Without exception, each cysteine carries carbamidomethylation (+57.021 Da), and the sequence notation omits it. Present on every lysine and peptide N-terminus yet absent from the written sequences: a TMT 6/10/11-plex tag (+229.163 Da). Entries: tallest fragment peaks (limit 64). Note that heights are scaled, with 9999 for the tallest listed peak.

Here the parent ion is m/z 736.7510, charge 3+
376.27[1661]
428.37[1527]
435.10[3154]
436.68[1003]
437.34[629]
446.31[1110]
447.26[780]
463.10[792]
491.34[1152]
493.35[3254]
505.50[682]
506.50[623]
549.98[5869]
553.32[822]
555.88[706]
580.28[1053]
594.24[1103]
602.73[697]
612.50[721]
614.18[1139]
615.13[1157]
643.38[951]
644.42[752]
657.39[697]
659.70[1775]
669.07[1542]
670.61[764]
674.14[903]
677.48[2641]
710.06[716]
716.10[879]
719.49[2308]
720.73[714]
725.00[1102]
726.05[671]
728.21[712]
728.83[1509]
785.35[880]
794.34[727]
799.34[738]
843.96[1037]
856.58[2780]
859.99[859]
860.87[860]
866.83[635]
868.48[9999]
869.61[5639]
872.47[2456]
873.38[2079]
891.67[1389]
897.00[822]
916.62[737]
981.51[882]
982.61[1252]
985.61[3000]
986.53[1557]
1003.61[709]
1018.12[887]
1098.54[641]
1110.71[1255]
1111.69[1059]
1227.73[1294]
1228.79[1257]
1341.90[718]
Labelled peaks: 553.32: y4 | 868.48: y7 | 435.10: y7++ | 981.51: y8 | 491.34: y8++ | 1110.71: y9 | 555.88: y9++ | 669.07: y11++ | 446.31: y11+++ | 643.38: b5 | 872.47: b7 | 985.61: b8 | 493.35: b8++ | 1098.54: b9 | 549.98: b9++ | 1227.73: b10 | 719.49: b12++ | 897.00: b15++ | 869.61: y7 iso1 | 986.53: b8 iso1 | 1111.69: y9 iso1 | 1228.79: b10 iso1
Match: GSVGINDLIEIPAFHLQR
Match confidence: high
Calculated mass: 2207.2265 Da
Mass error: +2.1 ppm
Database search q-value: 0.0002
From protein: Selenocysteine-specific elongation factor (PAPYR_9232, A0ABQ8UAG7)
Location: 243-260
Protein's organism: Paratrimastix pyriformis
Neutral mass: 2207.231 Da
Order not shown by the fragments: G1-I5, N6-D7, A13-F14, L16-R18

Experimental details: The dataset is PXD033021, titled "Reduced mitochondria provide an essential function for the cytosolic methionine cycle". organism=Paratrimastix pyriformis. Conditions of this sample: material: cells; tmt channels: differential centrifugation subcellular fractions (LOPIT). The proteins underwent trypsin digestion. Spectra from Orbitrap Fusion, fragmentation method CID. MS2 resolution: low (0.5 m/z tolerance).